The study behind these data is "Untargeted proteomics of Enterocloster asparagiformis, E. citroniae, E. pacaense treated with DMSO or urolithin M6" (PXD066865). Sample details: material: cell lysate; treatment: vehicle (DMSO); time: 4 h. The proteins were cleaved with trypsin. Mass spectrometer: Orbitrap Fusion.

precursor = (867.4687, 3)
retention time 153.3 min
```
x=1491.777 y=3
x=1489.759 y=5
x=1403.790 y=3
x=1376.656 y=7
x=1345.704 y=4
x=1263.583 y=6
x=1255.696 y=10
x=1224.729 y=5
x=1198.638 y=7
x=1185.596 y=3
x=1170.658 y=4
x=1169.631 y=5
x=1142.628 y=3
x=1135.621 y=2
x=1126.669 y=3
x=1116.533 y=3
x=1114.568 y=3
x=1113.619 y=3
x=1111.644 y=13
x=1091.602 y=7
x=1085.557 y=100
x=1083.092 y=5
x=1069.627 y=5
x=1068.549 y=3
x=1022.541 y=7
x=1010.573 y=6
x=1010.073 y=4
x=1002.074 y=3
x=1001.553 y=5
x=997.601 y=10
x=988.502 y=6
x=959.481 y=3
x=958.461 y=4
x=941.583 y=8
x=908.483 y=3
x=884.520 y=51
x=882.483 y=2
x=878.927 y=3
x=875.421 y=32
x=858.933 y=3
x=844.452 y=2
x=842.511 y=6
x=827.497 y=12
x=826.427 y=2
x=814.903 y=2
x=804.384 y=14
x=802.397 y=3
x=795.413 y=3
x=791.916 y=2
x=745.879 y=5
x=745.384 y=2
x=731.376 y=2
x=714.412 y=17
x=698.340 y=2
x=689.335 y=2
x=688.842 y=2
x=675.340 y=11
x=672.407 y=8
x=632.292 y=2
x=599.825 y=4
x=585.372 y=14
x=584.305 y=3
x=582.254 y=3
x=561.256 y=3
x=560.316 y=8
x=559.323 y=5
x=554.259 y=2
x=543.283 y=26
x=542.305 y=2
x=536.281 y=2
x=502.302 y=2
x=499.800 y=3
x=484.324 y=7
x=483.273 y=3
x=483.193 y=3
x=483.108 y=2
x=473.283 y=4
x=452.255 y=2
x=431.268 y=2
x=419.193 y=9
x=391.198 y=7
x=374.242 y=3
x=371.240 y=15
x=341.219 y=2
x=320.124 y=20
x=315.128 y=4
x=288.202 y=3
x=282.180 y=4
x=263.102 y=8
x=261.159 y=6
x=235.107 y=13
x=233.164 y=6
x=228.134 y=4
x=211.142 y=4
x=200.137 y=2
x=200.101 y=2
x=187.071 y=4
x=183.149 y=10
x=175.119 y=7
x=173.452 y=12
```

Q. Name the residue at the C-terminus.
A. R (arginine).

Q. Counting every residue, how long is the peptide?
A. The peptide has 24 residues.

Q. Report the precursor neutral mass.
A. With 1.00728 as the proton mass, (m/z − 1.00728) × 3 = 2599.384 Da.

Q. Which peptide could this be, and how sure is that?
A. {"DFGVYPAAHSAFLLNLGLETLPVR": 0.99}

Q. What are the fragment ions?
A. {"y1": 175.12, "a2": 235.11, "b2": 263.10, "b3": 320.12, "int(LLN)": 341.22, "y3": 371.24, "a4": 391.20, "b4": 419.19, "y4": 484.32, "a5": 554.26, "b5": 582.25, "y5": 585.37, "b12++": 632.29, "y6": 714.41, "b14++": 745.38, "b15++": 802.40, "y7": 827.50, "b16++": 858.93, "y8": 884.52, "y9": 997.60, "y19-NH3++": 1001.55, "y19++": 1010.07, "y19++ isotope": 1010.57, "y20-NH3++": 1083.09, "y20++": 1091.60, "y10": 1111.64, "y11": 1224.73, "b12": 1263.58, "b13": 1376.66, "b14": 1489.76}
Likely co-fragmented peptide: IFIQGIGLVGAGEFLPIAEDSGQIR, charge 3, m/z 867.47; its peaks: b2 261.16, y2 288.20, b3 374.24, y4 473.28, b4 502.30, b5 559.32, y5 560.32, b6 672.41, y6 675.34, y7 804.38, b8 842.51, y8 875.42, b9 941.58, y9 988.50, y10 1085.56, y11 1198.64, b13 1255.70, y12 1345.70